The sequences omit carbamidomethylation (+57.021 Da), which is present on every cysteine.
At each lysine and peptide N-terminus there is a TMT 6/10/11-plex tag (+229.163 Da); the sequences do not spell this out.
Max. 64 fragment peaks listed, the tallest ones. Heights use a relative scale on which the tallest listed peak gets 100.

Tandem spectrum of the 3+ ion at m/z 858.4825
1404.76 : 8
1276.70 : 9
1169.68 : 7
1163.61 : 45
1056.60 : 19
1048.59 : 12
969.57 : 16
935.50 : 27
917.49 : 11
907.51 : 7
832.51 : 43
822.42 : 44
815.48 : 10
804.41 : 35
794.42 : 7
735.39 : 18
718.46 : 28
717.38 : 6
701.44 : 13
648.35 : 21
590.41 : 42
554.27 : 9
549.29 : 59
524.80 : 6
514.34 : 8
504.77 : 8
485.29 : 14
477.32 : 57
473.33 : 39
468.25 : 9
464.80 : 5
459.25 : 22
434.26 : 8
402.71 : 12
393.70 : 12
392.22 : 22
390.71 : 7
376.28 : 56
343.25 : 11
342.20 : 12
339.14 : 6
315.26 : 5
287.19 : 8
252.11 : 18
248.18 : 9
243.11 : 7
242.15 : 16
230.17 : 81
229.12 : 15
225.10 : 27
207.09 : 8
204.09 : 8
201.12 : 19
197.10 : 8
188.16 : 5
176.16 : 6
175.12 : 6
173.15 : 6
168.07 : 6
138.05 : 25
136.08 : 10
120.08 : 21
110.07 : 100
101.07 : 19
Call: GFDVSSILDLQLSHNQLTK
Assignment confidence: near certain, 99%
Mods: only the fixed ones | Molecular formula: C109[13C]8H191N27[15N]2O35 | Precursor error: -0.4 ppm | Share of listed intensity explained: 79% | Bonds covered: 18 of 18 | Species: Homo sapiens | Order not shown by the fragments: none
Fragment assignments: Imm-Q = 101.07 | Imm-H = 110.07 | Imm-F = 120.08 | int. SH-CO = 197.10 | int. SI = 201.12 | int. SH-H2O = 207.09 | int. SH = 225.10 | int. LD = 229.12 | tag ion = 230.17 | int. LQ = 242.15 | int. NQ = 243.11 | int. HN = 252.11 | b1 = 287.19 | int. SHN = 339.14 | int. ILD = 342.20 | y1 = 376.28 | b2 = 434.26 | y2 = 477.32 | y6²⁺ = 485.29 | b3 = 549.29 | y3 = 590.41 | b4 = 648.35 | y4-NH3 = 701.44 | b5-H2O = 717.38 | y4 = 718.46 | b5 = 735.39 | a6 = 794.42 | b6-H2O = 804.41 | y5-NH3 = 815.48 | b6 = 822.42 | y5 = 832.51 | a7 = 907.51 | b7-H2O = 917.49 | b7 = 935.50 | y6 = 969.57 | b8 = 1048.59 | y7 = 1056.60 | b9 = 1163.61 | y8 = 1169.68 | b10 = 1276.70 | b11 = 1404.76

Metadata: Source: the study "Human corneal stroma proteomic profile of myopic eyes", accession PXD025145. Organism(s): Homo sapiens. Conditions of this sample: run type: fraction series; material: corneal stroma tissue (surgical lenticule); clinical group: myopia; tmt channels: low myopia (3 pools) and high myopia (3 pools); fraction: fraction 14. Enzyme: trypsin. MS/MS on Q Exactive, fragmentation by HCD.